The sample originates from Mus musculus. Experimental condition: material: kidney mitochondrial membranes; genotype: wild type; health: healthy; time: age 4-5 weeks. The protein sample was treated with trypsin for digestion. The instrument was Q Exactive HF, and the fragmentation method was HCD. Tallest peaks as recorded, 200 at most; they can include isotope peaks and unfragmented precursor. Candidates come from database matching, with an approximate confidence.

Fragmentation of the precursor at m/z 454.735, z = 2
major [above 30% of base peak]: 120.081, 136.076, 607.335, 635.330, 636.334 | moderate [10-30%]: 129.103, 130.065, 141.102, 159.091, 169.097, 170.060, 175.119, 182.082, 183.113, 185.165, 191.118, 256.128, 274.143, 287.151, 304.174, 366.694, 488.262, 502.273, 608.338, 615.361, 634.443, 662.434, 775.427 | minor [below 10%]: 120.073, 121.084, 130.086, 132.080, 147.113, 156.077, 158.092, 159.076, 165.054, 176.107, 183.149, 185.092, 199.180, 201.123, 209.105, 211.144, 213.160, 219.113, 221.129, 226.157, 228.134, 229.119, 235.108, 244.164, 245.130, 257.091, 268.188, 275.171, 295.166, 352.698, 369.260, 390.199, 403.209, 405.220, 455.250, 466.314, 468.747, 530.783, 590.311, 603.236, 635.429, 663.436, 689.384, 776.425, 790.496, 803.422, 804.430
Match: FRPSFPAS
Match confidence: 95%
Modified residues: none | Molecular formula: C43H61N11O11 | Calculated monoisotopic mass: 907.4552 Da | Matched intensity: 45% | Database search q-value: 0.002 | Precursor neutral mass: 907.455 Da | Specificity: one end was not made by the enzyme | Order not fixed by the main ion series: F1-R2, P3-S4
What each peak is: 274.143 [y3], 304.174 [b2], 488.262 [b4], 635.330 [b5], 366.694 [b6++], 803.422 [b7], 159.076 [y2-H2O], 256.128 [y3-H2O], 287.151 [b2-NH3], 607.335 [a5], 775.427 [a7], 120.081 [imm(F)], 121.084 [imm(F) 13C], 608.338 [a5 13C], 636.334 [b5 13C], 776.425 [a7 13C], 804.430 [b7 13C]